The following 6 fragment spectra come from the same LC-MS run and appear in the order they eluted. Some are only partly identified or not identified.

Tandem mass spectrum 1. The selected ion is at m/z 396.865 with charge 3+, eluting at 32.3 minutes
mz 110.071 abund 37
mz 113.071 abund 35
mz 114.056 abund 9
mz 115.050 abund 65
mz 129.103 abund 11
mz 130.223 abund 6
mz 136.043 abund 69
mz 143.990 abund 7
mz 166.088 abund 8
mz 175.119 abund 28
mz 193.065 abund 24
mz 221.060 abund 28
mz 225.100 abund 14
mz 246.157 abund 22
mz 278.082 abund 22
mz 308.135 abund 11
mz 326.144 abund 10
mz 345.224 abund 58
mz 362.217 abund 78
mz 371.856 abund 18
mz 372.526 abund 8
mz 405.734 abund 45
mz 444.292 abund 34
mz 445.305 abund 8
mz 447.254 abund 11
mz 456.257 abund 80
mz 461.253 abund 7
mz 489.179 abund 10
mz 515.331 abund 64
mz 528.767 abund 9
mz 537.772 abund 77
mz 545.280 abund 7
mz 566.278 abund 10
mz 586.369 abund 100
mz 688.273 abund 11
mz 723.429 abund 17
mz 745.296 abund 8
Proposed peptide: GGM[Dioxidation]TSHAAVVAR [90%]
Molecular formula: C47H81N17O17S
Intensity explained: 81%
Explained peaks: 586.37: y6; 456.26: y9^2; 362.22: y7^2; 537.77: y10^2; 115.05: b2; 515.33: y5; 345.22: y3; 405.73: y8^2; 110.07: imm. H; 444.29: y4; 221.06: internal GM[Dioxidation]; 175.12: y1; 193.07: internal GM[Dioxidation]-CO; 246.16: y2; 278.08: b3; 723.43: y7; 225.10: internal SH; 308.14: internal TSH-H2O; 447.25: y9-H2O^2; 566.28: y11^2; 489.18: internal M[Dioxidation]TSH; 326.14: internal TSH; 528.77: y10-H2O^2; 745.30: b8

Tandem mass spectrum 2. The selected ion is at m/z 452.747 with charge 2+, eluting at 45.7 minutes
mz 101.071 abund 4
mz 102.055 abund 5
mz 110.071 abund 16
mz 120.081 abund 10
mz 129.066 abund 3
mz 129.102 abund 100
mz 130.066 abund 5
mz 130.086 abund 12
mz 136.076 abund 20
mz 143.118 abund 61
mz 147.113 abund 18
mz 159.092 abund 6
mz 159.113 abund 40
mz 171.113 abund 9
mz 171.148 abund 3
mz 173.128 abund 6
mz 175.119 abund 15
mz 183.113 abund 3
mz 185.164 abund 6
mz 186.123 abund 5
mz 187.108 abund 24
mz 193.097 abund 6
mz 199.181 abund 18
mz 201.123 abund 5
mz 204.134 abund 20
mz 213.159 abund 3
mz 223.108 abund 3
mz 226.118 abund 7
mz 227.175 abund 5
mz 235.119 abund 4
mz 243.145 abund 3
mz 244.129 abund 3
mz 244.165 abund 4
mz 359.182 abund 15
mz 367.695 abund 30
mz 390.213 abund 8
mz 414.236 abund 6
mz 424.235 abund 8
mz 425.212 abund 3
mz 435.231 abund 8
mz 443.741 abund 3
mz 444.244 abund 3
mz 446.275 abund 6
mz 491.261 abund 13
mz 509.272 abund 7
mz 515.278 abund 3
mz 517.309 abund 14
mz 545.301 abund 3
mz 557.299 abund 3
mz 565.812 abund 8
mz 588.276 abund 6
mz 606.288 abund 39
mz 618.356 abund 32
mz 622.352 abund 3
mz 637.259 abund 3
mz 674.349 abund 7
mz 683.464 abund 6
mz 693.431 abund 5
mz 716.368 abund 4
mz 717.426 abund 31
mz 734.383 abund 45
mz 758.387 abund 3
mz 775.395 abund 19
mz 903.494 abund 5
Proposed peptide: GLKDTWGK [99%]
Molecular formula: C41H65N11O12
Intensity explained: 56%
Explained peaks: 129.10: y1-H2O; 143.12: a2; 734.38: y6; 606.29: y5; 367.70: y6^2; 187.11: y2-NH3; 204.13: y2; 147.11: y1; 359.18: y6-NH3^2; 491.26: y4; 130.09: y1-NH3; 171.11: b2; 424.24: y7^2; 390.21: y3; 159.09: imm. W; 588.28: y5-H2O; 414.24: b4; 186.12: y2-H2O; 716.37: y6-H2O; 444.24: parent-H2O^2+i; 443.74: parent-H2O^2; 515.28: b5; 244.13: internal KD; 758.39: b7

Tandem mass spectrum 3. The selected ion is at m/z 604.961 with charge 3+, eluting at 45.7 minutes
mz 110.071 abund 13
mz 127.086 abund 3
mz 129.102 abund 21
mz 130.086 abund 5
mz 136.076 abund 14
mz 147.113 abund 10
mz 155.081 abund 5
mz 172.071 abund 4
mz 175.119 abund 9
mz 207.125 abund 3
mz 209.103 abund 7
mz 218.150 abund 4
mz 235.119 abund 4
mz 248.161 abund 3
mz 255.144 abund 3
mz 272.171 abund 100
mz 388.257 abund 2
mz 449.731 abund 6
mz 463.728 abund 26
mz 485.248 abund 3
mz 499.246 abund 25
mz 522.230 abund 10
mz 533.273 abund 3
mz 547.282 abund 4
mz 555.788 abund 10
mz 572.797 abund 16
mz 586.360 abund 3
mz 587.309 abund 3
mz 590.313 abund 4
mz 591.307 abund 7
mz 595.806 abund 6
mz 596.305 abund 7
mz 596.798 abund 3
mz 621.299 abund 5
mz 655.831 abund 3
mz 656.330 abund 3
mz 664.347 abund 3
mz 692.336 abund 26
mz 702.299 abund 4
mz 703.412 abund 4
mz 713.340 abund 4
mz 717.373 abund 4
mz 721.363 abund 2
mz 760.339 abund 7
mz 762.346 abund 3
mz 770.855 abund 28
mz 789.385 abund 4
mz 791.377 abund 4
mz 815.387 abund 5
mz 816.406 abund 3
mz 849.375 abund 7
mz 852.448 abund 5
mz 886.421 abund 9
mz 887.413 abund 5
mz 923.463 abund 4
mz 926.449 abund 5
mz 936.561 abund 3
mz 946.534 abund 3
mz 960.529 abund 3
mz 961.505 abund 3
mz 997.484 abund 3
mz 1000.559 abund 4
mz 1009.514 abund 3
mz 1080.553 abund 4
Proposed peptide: RSYDVAPHALAEDDPR isolated at M+1 [99%]
Molecular formula: C77H118N24O27
Intensity explained: 64%
Explained peaks: 272.17: y2; 770.86: b14^2; 692.34: b6; 463.73: b8^2; 499.25: b9^2; 136.08: imm. Y; 110.07: imm. H; 555.79: b10^2; 522.23: b4; 886.42: y8; 175.12: y1; 591.31: b11^2; 209.10: internal HA; 815.39: y7; 926.45: b8; 621.30: b5; 702.30: y6; 713.34: b13^2; 235.12: internal PH; 789.39: b7; 255.14: y2-NH3; 207.13: internal PH-CO; 997.48: b9; 656.33: b12^2+i; 655.83: b12^2; 762.35: b14-NH3^2

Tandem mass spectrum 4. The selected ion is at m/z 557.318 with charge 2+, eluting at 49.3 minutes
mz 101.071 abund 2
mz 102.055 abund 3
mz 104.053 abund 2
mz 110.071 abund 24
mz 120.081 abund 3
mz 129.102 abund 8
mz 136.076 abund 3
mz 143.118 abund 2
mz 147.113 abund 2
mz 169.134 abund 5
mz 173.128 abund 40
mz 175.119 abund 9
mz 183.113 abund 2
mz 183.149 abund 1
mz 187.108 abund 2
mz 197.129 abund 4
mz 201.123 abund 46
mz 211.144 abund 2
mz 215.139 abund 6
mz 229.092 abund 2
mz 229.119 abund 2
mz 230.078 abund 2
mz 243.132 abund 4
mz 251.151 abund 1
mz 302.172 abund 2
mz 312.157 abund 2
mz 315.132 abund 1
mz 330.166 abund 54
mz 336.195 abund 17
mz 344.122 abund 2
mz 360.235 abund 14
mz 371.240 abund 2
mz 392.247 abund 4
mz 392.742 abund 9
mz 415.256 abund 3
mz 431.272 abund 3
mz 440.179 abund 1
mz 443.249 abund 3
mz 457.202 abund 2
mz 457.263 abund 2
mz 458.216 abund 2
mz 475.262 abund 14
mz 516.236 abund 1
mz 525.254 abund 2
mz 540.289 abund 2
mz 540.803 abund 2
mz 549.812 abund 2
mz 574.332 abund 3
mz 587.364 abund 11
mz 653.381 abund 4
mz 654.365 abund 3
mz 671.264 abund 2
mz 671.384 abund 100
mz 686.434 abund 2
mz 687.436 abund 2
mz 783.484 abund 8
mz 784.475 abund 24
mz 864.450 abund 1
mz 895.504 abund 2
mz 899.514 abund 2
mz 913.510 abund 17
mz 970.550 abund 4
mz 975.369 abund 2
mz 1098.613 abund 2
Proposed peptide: SLEIPVN[Deamidated]GKR [99%]
Molecular formula: C48H84N14O16
Intensity explained: 74%
Explained peaks: 671.38: y6; 330.17: b3; 201.12: b2; 173.13: a2; 784.48: y7; 336.20: y6^2; 913.51: y8; 475.26: y4; 360.24: y3; 175.12: y1; 215.14: internal LE-CO; 169.13: internal PV-CO; 197.13: internal PV; 243.13: internal LE; 443.25: b4; 415.26: a4; 102.06: imm. E; 574.33: y5; 183.11: b2-H2O; 895.50: y8-H2O; 312.16: b3-H2O; 302.17: a3; 457.26: y8^2; 211.14: internal IP; 183.15: internal IP-CO

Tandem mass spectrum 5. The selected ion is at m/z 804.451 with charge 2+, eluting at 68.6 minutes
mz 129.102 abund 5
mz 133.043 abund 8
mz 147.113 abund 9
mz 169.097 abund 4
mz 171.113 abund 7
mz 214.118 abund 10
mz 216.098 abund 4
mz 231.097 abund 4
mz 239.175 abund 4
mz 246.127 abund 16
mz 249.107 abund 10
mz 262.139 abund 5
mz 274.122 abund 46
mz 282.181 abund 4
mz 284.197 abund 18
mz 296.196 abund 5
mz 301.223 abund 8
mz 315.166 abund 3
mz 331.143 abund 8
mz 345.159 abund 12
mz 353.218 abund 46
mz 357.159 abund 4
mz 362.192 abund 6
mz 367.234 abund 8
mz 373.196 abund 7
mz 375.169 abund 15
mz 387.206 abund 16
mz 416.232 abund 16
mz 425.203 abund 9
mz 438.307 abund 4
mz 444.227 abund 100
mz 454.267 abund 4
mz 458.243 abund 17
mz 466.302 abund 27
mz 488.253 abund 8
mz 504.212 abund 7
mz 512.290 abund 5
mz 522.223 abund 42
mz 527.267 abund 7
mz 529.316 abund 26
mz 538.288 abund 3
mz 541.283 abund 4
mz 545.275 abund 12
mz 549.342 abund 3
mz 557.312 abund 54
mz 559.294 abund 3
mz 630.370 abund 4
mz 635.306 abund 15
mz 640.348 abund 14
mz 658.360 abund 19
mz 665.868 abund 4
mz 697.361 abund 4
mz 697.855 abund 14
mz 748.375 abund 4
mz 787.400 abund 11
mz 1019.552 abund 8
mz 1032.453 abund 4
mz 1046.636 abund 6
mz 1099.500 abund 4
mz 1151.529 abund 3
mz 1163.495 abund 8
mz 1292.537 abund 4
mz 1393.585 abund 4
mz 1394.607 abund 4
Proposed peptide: FEGLNPVHTPGVLVK isolated at M+1 [25%]
Explained peaks: 147.11: y1; 1046.64: y10; 129.10: y1-H2O

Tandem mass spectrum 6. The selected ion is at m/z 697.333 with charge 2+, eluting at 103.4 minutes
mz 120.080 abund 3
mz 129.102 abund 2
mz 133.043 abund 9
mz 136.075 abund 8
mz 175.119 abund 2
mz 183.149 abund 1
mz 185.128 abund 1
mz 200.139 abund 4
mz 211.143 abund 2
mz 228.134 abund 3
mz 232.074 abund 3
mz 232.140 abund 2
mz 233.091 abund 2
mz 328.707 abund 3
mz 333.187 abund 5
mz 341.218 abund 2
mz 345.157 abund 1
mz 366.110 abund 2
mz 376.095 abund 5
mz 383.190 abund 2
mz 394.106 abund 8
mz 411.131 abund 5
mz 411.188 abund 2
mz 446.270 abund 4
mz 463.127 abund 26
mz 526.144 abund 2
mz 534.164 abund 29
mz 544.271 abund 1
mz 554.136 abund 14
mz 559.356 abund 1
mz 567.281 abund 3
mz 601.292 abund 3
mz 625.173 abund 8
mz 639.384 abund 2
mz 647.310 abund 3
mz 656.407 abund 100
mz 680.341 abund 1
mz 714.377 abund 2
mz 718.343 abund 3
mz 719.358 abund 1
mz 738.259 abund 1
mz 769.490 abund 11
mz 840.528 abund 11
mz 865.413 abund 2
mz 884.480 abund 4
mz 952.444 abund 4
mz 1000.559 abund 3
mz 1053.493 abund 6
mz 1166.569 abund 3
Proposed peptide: C[Pyro-carbamidomethyl]SYC[Carbamidomethyl]AIPIITGR [70%]
Explained peaks: 656.41: y6; 554.14: b4; 769.49: y7; 840.53: y8; 133.04: imm. C(cam); 625.17: b5; 136.08: imm. Y; 394.11: b3; 411.13: internal SYC[Carbamidomethyl]; 376.10: b3-H2O; 333.19: y3; 446.27: y4; 232.07: internal C[Carbamidomethyl]A; 328.71: y6^2; 1000.56: y9; 526.14: a4; 175.12: y1; 232.14: y2; 211.14: internal IP; 639.38: y6-NH3; 366.11: a3; 183.15: internal IP-CO; 559.36: y5; 345.16: internal C[Carbamidomethyl]AI; 185.13: internal AI; 738.26: b6

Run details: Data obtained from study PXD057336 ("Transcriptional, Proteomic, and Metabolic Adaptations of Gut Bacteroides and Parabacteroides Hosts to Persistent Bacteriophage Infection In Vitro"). Cleaved with trypsin. Spectra were recorded on Orbitrap Exploris 480 using HCD fragmentation.